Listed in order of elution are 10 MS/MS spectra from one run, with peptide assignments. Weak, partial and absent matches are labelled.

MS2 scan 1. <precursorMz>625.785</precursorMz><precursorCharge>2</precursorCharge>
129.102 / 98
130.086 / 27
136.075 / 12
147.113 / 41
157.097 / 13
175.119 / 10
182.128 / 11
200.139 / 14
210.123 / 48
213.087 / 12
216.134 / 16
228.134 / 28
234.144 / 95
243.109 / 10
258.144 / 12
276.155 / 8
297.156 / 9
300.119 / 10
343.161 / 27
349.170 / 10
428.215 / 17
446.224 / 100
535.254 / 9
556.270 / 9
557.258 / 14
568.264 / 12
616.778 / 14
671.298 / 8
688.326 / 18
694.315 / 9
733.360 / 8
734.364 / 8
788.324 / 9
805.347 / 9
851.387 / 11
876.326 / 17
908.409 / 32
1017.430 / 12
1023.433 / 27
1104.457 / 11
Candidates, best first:
  [Formyl]-KADGYNQPDSK, 0.90
Fragment annotation:
| m/z | ion |
|---|---|
| 446.224 | y4 |
| 129.102 | a1 |
| 234.144 | y2 |
| 210.123 | b2-H2O |
| 147.113 | y1 |
| 908.409 | y8 |
| 228.134 | b2 |
| 343.161 | b3 |
| 1023.433 | y9 |
| 130.086 | y1-NH3 |
| 688.326 | y6 |
| 428.215 | y4-H2O |
| 216.134 | y2-H2O |
| 200.139 | a2 |
| 557.258 | y5-NH3 |
| 616.778 | precursor-H2O++ |
| 157.097 | b1 |
| 213.087 | internal-PD |
| 1017.430 | b9 |
| 136.075 | Y immonium |
| 851.387 | y7 |
| 1104.457 | b10 |
| 349.170 | y3 |
| 300.119 | internal-PDS |
| 243.109 | internal-NQ |
| 788.324 | b7-NH3 |
| 805.347 | b7 |
| 556.270 | y5-H2O |
| 671.298 | y6-NH3 |

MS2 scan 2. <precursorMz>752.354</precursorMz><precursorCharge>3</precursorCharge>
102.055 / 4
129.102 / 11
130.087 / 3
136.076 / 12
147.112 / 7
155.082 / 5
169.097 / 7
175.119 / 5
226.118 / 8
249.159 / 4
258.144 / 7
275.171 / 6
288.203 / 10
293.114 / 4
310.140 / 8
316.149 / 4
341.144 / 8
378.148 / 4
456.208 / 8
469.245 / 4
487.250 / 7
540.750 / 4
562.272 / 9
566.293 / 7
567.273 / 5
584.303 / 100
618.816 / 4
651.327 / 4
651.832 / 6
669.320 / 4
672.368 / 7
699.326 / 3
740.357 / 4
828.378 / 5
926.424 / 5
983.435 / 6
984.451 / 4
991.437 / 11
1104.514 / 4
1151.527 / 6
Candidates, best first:
  KN[Ammonia-loss]DKEAAGEGPALYEDPPDQK, 0.65
Fragment annotation:
| m/z | ion |
|---|---|
| 584.303 | y5 |
| 136.076 | Y immonium |
| 129.102 | y1-H2O |
| 991.437 | y8 |
| 341.144 | b3 |
| 226.118 | b2 |
| 310.140 | internal-DPP |
| 258.144 | y2-NH3 |
| 147.112 | y1 |
| 169.097 | internal-PA |
| 487.250 | y4 |
| 566.293 | y5-H2O |
| 1151.527 | b12 |
| 983.435 | b10 |
| 275.171 | y2 |
| 926.424 | b9 |
| 567.273 | y5-NH3 |
| 828.378 | y7 |
| 155.082 | internal-GP |
| 740.357 | b7 |
| 669.320 | b6 |
| 1104.514 | y9 |
| 102.055 | E immonium |
| 469.245 | b4 |
| 293.114 | internal-YE |
| 540.750 | b11++ |
| 699.326 | y6 |
| 130.087 | y1-NH3 |

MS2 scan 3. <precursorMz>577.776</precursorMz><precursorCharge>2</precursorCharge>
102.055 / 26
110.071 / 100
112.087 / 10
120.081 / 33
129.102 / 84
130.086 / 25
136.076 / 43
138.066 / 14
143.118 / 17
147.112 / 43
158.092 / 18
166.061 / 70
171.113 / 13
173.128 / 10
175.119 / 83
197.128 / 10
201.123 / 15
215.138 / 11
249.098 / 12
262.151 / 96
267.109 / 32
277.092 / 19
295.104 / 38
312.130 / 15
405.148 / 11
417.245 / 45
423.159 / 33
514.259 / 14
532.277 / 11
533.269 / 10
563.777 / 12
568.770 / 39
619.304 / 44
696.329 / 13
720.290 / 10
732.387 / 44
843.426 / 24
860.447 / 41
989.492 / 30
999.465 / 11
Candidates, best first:
  [Formyl]-HEQISDLER, 0.90
Fragment annotation:
| m/z | ion |
|---|---|
| 110.071 | H immonium |
| 175.119 | y1 |
| 166.061 | b1 |
| 417.245 | y3 |
| 619.304 | y5 |
| 732.387 | y6 |
| 860.447 | y7 |
| 568.770 | precursor-H2O++ |
| 295.104 | b2 |
| 423.159 | b3 |
| 267.109 | a2 |
| 989.492 | y8 |
| 102.055 | E immonium |
| 843.426 | y7-NH3 |
| 277.092 | b2-H2O |
| 158.092 | y1-NH3 |
| 201.123 | internal-IS |
| 514.259 | y4-H2O |
| 138.066 | a1 |
| 405.148 | b3-H2O |
| 532.277 | y4 |
| 720.290 | b6-H2O |
| 173.128 | internal-IS-CO |
| 112.087 | R-NH3 immonium |

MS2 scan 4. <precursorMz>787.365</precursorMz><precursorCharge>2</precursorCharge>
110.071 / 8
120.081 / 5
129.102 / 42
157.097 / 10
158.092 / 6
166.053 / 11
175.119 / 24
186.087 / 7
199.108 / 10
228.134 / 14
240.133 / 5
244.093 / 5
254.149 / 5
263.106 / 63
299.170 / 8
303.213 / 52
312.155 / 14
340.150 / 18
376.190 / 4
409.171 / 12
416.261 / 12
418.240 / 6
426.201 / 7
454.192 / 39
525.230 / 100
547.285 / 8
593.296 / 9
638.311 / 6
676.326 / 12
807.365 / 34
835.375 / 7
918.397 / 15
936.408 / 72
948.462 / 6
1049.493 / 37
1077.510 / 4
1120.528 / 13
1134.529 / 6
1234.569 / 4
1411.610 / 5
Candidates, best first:
  ED[Dehydrated]INAIEMEEDKR, 0.70
  E[Dehydrated]DINAIEMEEDKR, 0.15
Fragment annotation (first sequence):
| m/z | ion |
|---|---|
| 525.230 | b5 |
| 936.408 | y7 |
| 303.213 | y2 |
| 454.192 | b4 |
| 1049.493 | y8 |
| 807.365 | y6 |
| 175.119 | y1 |
| 340.150 | b3 |
| 918.397 | y7-H2O |
| 312.155 | a3 |
| 228.134 | internal-IN |
| 1120.528 | y9 |
| 676.326 | y5 |
| 547.285 | y4 |
| 299.170 | internal-INA |
| 426.201 | a4 |
| 186.087 | internal-NA |
| 158.092 | y1-NH3 |
| 418.240 | y3 |
| 638.311 | b6 |
| 1234.569 | y10 |

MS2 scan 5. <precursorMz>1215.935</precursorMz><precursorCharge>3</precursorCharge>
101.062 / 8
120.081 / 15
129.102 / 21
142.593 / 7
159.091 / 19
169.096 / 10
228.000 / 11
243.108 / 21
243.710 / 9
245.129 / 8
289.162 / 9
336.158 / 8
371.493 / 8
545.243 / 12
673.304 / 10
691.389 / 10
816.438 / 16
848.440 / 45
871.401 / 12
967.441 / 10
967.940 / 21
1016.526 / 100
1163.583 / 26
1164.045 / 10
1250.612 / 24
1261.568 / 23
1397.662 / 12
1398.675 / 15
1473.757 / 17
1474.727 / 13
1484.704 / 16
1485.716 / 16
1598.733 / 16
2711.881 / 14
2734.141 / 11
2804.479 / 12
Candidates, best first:
  KLSGTESISENDPFWNQLLSFSFPAPTSSSELK selected as M+2, 0.85
Fragment annotation:
| m/z | ion |
|---|---|
| 1016.526 | y10 |
| 848.440 | y8 |
| 1163.583 | y11 |
| 1250.612 | y12 |
| 1261.568 | b12 |
| 967.940 | b17++ isotope |
| 129.102 | y1-H2O |
| 243.108 | internal-NQ |
| 159.091 | W immonium |
| 816.438 | b8 |
| 1485.716 | y14 isotope |
| 1484.704 | y14 |
| 120.081 | F immonium |
| 1398.675 | b25++ |
| 1397.662 | y13 |
| 545.243 | internal-PFWN |
| 673.304 | internal-PFWNQ |
| 967.441 | b17++ |
| 169.096 | internal-PA |

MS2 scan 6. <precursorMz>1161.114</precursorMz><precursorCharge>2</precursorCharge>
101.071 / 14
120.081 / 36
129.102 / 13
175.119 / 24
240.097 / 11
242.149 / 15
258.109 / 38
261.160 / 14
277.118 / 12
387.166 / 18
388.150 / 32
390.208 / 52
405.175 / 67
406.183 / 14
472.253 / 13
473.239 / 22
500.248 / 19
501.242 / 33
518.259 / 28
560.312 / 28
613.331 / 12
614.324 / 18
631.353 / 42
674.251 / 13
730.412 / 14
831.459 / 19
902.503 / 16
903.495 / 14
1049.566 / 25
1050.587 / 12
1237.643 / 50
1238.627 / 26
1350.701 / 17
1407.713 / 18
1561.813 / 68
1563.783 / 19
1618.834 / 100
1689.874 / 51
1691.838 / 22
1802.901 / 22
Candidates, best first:
  QEFLLAGPGGLGMFATVAGISQR selected as M+1, 0.99
Fragment annotation:
| m/z | ion |
|---|---|
| 1618.834 | y17 |
| 1561.813 | y16 |
| 405.175 | b3 |
| 390.208 | y3 |
| 1689.874 | b17 |
| 1237.643 | y12 |
| 631.353 | b5 |
| 258.109 | b2 |
| 120.081 | F immonium |
| 501.242 | b4-NH3 |
| 388.150 | b3-NH3 |
| 518.259 | b4 |
| 560.312 | y5 |
| 1049.566 | y10 |
| 175.119 | y1 |
| 500.248 | b4-H2O |
| 831.459 | y8 |
| 614.324 | b5-NH3 |
| 387.166 | b3-H2O |
| 1350.701 | y13 |
| 902.503 | y9 |
| 242.149 | internal-LAG |
| 101.071 | a1 |
| 261.160 | internal-FL |
| 730.412 | y7 |
| 277.118 | internal-EF |
| 613.331 | b5-H2O |
| 240.097 | b2-H2O |

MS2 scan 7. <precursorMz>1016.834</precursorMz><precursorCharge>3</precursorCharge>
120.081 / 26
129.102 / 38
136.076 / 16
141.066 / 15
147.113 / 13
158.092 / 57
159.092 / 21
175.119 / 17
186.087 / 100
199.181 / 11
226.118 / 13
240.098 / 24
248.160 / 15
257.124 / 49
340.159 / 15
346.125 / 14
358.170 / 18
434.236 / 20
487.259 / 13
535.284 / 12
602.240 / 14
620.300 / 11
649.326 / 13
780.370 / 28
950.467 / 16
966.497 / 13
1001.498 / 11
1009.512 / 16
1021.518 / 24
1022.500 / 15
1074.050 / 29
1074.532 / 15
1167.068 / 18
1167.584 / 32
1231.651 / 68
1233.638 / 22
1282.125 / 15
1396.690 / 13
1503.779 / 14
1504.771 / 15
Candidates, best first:
  NAATEDLWESLENASGKPIAAVMNTWTK selected as M+1, 0.80
  NAATEDLWESLEN[Deamidated]ASGKPIAAVMNTWTK, 0.05
Fragment annotation (first sequence):
| m/z | ion |
|---|---|
| 186.087 | b2 |
| 1231.651 | y11 |
| 158.092 | a2 |
| 257.124 | b3 |
| 129.102 | y1-H2O |
| 1074.050 | y20++ |
| 780.370 | y6 |
| 240.098 | b3-NH3 |
| 1021.518 | y9 |
| 159.092 | W immonium |
| 434.236 | y3 |
| 358.170 | b4 |
| 1167.068 | y21++ |
| 1009.512 | y19++ |
| 950.467 | y8 |
| 340.159 | b4-H2O |
| 1504.771 | y14 isotope |
| 248.160 | y2 |
| 1503.779 | y14 |
| 346.125 | internal-TED |
| 602.240 | b6 |
| 649.326 | y5 |
| 147.113 | y1 |
| 535.284 | y4 |

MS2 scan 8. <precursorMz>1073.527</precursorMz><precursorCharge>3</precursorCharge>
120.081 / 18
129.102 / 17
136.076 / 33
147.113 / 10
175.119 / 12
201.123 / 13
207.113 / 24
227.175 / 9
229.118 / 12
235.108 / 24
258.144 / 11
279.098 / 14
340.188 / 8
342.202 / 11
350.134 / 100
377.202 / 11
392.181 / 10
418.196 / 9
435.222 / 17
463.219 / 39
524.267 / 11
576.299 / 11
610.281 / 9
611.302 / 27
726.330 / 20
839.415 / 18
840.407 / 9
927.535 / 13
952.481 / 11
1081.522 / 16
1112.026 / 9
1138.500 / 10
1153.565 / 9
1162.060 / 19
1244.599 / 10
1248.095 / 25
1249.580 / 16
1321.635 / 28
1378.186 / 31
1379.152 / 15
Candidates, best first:
  AYDILFGDTPRPAQAEDLYEILDSFTEK selected as M+1, 0.99
Fragment annotation:
| m/z | ion |
|---|---|
| 350.134 | b3 |
| 463.219 | b4 |
| 136.076 | Y immonium |
| 1378.186 | y24++ |
| 1321.635 | y23++ |
| 611.302 | y5 |
| 1248.095 | y22++ |
| 207.113 | a2 |
| 235.108 | b2 |
| 726.330 | y6 |
| 1162.060 | y20++ |
| 120.081 | F immonium |
| 839.415 | y7 |
| 129.102 | y1-H2O |
| 435.222 | a4 |
| 1081.522 | y9 |
| 279.098 | internal-YD |
| 201.123 | internal-DI-CO |
| 229.118 | internal-DI |
| 258.144 | y2-H2O |
| 576.299 | b5 |
| 342.202 | internal-DIL |
| 952.481 | y8 |
| 377.202 | y3 |
| 524.267 | y4 |
| 147.113 | y1 |
| 392.181 | internal-YDI |
| 1244.599 | y10 |
| 227.175 | internal-IL |
| 1153.565 | y20-NH3++ |

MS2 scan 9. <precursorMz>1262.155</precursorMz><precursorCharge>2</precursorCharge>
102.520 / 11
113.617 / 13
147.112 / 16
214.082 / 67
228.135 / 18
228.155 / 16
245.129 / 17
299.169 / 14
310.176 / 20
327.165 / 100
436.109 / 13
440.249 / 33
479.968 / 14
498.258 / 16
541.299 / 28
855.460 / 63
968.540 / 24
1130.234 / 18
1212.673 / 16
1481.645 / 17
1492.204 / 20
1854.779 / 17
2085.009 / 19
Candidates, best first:
  [Formyl]-GGALLTSTSGPGFHLMLPFITSYK, 0.40
Fragment annotation:
| m/z | ion |
|---|---|
| 327.165 | b4 |
| 214.082 | b3 |
| 855.460 | y7 |
| 440.249 | b5 |
| 541.299 | b6 |
| 968.540 | y8 |
| 310.176 | y2 |
| 245.129 | internal-PF |
| 147.112 | y1 |
| 498.258 | y4 |
| 1212.673 | y10 |
| 299.169 | a4 |

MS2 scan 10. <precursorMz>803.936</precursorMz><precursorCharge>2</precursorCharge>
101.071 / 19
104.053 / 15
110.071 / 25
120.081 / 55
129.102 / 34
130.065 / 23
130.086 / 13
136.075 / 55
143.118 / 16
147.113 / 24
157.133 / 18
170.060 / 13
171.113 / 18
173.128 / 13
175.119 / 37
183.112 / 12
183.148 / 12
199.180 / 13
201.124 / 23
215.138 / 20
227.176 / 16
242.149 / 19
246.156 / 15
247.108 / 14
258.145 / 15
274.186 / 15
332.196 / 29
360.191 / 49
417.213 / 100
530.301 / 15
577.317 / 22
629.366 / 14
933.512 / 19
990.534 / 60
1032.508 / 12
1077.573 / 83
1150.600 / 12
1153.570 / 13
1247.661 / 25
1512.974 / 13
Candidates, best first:
  [Formyl]-FALGLSGGSLVSMLAR, 0.90
Fragment annotation:
| m/z | ion |
|---|---|
| 417.213 | b4 |
| 1077.573 | y11 |
| 990.534 | y10 |
| 120.081 | F immonium |
| 360.191 | b3 |
| 175.119 | y1 |
| 332.196 | a3 |
| 201.124 | internal-LS |
| 577.317 | y5 |
| 933.512 | y9 |
| 242.149 | internal-ALG |
| 171.113 | internal-LG |
| 143.118 | internal-LG-CO |
| 246.156 | y2 |
| 104.053 | M immonium |
| 258.145 | internal-GLS |
| 530.301 | b5 |
| 247.108 | b2 |
| 173.128 | internal-LS-CO |
| 183.112 | internal-LS-H2O |

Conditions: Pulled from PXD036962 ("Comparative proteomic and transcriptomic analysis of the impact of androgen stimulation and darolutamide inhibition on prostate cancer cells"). Sampled organism(s): Homo sapiens. Recorded for this sample: strain: VCaP; material: prostate cancer cell line. Proteolysis: trypsin. Recorded with HCD fragmentation (instrument: Q Exactive Plus).